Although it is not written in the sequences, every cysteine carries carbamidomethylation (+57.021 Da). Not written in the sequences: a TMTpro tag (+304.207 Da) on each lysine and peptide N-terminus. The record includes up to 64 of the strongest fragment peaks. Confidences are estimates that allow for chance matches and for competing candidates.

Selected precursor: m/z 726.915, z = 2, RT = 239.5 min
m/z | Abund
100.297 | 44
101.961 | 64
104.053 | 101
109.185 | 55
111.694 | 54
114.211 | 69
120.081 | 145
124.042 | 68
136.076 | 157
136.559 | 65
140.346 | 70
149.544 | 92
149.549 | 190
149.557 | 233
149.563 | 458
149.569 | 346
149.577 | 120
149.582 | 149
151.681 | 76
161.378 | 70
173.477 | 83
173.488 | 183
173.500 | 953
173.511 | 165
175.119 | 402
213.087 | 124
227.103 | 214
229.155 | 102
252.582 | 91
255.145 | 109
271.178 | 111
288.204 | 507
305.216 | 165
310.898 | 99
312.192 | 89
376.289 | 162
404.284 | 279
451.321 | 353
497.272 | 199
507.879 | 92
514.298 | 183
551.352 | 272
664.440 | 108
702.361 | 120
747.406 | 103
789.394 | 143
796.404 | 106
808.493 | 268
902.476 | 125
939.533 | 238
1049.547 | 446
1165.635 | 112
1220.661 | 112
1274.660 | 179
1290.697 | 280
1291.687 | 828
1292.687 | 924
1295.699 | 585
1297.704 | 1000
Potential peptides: {"VFLSGMPELR": 0.99}
Modified residues: only the fixed ones | Formula: C60[13C]7H110N14[15N]2O17S | Explained intensity: 31% | Backbone bonds with an ion: 8 of 9 | Observed mass: 1451.815 Da | Residues the ladder does not order: P7-E8
Matched peaks:
y2	288.204
y9	1049.547
y1	175.119
b1	404.284
b2	551.352
b5	808.493
b6	939.533
y4-NH3	497.272
y4	514.298
cleaved tag	305.216
a1	376.289
imm(F)	120.081
y7	789.394
y8	902.476
y6	702.361
b8	1165.635
y2-NH3	271.178
b3	664.440
imm(M)	104.053

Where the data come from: The sample derives from Mus musculus. Cells lysed in 2% SDS/TCEP buffer with protease and phosphatase inhibitors, boiled, clarified; protein digested and analysed by LC-MS/MS on an Orbitrap Fusion, likely isobaric-labelled multiplexes with peptide fractions. Enzyme: trypsin. Setup: Orbitrap Fusion, HCD.